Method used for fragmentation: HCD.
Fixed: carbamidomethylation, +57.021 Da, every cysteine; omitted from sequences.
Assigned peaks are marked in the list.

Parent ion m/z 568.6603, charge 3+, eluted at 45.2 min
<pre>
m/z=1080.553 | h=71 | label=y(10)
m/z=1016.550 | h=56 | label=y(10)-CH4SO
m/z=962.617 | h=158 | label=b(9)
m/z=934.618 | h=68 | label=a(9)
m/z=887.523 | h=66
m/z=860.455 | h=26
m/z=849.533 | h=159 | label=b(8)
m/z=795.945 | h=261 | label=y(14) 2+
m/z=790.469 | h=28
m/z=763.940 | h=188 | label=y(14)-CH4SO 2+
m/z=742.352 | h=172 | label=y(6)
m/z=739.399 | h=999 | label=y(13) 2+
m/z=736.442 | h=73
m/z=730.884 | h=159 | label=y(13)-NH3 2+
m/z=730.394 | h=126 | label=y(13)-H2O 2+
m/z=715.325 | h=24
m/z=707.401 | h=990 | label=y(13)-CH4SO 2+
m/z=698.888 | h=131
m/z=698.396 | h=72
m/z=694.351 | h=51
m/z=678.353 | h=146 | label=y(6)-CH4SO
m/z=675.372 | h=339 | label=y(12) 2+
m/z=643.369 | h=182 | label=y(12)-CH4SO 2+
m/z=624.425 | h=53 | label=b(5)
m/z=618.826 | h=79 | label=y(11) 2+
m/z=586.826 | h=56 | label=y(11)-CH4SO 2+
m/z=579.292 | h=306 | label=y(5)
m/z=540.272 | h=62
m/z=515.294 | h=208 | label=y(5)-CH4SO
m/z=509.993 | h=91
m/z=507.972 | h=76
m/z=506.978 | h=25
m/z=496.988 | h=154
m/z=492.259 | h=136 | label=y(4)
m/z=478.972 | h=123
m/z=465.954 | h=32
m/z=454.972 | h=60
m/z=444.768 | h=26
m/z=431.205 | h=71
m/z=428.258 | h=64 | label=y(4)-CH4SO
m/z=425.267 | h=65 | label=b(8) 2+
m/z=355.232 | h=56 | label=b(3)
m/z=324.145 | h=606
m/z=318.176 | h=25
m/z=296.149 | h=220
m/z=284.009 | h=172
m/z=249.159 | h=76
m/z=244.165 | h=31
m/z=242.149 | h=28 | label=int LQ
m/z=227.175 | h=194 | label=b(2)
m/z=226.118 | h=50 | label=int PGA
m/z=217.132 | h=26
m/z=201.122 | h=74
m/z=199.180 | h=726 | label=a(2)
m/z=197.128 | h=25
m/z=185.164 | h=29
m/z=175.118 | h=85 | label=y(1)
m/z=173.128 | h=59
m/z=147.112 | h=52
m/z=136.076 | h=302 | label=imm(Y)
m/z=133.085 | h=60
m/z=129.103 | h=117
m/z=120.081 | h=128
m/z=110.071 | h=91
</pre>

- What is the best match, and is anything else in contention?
  LLQLRPGALYSGLM[Oxidation]R, 99%

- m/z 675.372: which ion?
  m/z 675.372 is assigned as y(12) 2+, that is, the last 12 residues (LRPGALYSGLMR), charge 2+.